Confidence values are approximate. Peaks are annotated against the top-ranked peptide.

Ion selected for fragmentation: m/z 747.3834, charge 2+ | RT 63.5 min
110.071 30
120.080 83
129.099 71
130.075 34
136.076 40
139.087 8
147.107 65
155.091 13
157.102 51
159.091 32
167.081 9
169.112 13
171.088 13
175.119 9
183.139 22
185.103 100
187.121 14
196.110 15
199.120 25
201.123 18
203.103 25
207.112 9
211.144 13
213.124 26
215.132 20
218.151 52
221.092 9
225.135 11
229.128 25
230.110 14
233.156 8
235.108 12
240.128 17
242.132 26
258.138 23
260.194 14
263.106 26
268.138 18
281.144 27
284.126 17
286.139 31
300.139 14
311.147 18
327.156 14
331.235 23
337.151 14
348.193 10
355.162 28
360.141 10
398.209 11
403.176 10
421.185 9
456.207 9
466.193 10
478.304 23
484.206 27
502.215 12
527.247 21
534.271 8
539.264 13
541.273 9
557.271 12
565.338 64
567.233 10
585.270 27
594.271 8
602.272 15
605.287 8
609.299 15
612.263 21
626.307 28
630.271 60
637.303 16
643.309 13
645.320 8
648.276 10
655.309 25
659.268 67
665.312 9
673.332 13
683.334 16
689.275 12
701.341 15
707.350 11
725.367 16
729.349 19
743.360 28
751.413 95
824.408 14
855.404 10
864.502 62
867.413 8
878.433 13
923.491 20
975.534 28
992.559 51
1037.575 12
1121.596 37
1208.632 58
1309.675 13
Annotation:
y2 +AK: 218.15
y3 +I: 331.24
y4 +F: 478.30
y5 +S: 565.34
y6 +W: 751.41
y7 +L: 864.50
y8 +Q: 992.56
y9 +E: 1121.60
y10 +S: 1208.63
y11 +T: 1309.68
b3 +(+26.02)-TGT: 286.14
b5 +SE: 502.22
b6 +Q: 630.27
b7 +L: 743.36
y2-17: 201.12
y8-17: 975.53
b2-18: 167.08
b4-18: 355.16
b5-18: 484.21
b6-18: 612.26
int. SFI: 348.19
int. WSF-18: 403.18
int. WSF: 421.19
int. LWSF: 534.27
int. EQLW: 557.27
F immonium: 120.08
W immonium: 159.09
Possible sequences:
  (+26.02)-TGTSEQLWSFIAK | 75%
Precursor neutral mass: 1492.752 Da

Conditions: The proteins had been digested by trypsin.